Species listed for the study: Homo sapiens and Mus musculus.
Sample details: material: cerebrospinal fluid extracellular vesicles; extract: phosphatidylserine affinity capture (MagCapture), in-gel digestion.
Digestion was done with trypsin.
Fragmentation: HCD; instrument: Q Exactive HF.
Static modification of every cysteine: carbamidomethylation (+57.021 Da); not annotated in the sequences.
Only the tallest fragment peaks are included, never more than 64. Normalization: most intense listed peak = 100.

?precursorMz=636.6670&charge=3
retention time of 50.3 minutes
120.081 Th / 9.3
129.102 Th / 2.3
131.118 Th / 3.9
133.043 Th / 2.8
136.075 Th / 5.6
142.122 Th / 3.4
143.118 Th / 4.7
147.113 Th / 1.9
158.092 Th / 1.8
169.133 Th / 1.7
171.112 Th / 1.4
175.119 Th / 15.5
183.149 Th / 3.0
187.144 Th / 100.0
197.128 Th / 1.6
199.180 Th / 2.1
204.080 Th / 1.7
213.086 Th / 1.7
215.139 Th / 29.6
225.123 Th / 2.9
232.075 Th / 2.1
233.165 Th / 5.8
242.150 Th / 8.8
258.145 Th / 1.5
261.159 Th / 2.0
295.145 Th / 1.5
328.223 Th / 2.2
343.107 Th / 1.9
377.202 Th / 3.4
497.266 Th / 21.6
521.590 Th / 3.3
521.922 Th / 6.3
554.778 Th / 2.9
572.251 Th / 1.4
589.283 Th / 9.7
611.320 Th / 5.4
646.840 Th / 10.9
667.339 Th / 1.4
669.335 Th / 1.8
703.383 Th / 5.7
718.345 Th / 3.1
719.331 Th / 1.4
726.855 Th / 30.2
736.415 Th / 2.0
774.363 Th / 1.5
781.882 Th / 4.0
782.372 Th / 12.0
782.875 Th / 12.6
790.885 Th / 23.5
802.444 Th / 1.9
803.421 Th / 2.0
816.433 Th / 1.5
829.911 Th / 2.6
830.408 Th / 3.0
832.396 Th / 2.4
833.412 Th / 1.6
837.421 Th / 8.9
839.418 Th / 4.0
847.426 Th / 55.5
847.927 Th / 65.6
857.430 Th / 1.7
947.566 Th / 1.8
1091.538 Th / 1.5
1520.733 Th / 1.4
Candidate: TILQCALN(deam)RPAFFAER
Estimated confidence: high, 99%
Chemical formula: C85H134N24O24S; Monoisotopic mass: 1906.9724 Da; Precursor mass error: +3.6 ppm; Explained intensity: 80%; Backbone bonds with an ion: 10 of 15; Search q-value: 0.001
What each peak is: 120.081 (immonium F), 133.043 (immonium C(cam)), 158.092 (y1-17), 175.119 (y1), 187.144 (a2), 197.128 (b2-18), 204.080 (internal CA-28), 215.139 (b2), 232.075 (internal CA), 242.150 (internal LQ), 295.145 (internal FF), 328.223 (b3), 497.266 (y8^2), 554.778 (y9^2), 611.320 (y10^2), 646.840 (y11^2), 669.335 (y5), 718.345 (y12-17^2), 726.855 (y12^2), 781.882 (y13-18^2), 782.372 (y13-17^2), 782.875 (y13-17^2 iso1), 790.885 (y13^2), 837.421 (y7), 847.426 (y14^2), 847.927 (y14^2 iso1)